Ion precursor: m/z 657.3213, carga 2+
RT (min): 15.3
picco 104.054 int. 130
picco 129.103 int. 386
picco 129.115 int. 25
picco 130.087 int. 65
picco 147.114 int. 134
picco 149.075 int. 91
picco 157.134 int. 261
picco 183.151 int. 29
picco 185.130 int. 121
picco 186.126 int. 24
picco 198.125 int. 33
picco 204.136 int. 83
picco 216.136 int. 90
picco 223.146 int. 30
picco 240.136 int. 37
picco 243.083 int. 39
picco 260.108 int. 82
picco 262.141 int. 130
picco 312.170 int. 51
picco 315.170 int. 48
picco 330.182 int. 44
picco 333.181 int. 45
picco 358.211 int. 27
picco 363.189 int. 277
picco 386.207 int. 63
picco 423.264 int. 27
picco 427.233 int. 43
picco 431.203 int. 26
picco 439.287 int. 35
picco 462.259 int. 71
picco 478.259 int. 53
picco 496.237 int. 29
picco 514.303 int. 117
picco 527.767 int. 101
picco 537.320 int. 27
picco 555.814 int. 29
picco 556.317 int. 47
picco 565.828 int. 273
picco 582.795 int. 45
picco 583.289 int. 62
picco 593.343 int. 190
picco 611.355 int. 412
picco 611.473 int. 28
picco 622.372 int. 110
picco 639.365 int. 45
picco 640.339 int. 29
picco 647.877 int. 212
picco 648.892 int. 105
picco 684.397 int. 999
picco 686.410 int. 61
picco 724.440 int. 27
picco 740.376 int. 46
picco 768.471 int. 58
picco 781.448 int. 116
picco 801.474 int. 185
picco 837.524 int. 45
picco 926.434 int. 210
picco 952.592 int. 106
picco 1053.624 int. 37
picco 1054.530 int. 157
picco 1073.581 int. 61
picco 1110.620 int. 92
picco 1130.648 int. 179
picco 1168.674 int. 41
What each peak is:
147.114 → y(1)+
204.136 → y(2)+
333.181 → y(3)+
496.237 → y(4)+
740.376 → y(6)+
926.434 → y(8)+
1054.530 → y(9)+
527.767 → y(9)++
260.108 → b(2)+
129.103 → y(1)-H2O+
130.087 → y(1)-NH3+
186.126 → y(2)-H2O+
315.170 → y(3)-H2O+
582.795 → y(10)-H2O++
583.289 → y(10)-NH3++
243.083 → b(2)-NH3+
104.054 → M immonium
Top candidate: MQKGEMLYEGK [99%]
Modifications: none | Monoisotopic mass: 1312.6155 Da | Backbone bonds with an ion: 7 of 10 | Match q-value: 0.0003 | Neutral mass: 1312.628 Da

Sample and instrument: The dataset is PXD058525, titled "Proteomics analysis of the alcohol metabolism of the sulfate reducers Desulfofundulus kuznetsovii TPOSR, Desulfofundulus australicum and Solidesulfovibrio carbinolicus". Recorded for this sample: material: cells; genotype: wild type; treatment: electron donor: methanol; dose: 20 mM; medium: sulfate basal medium with cobalt and vitamin B12; time: mid-exponential phase. Digestion protease: trypsin. Peptides were fragmented with HCD and the spectra were recorded on Orbitrap Exploris 480.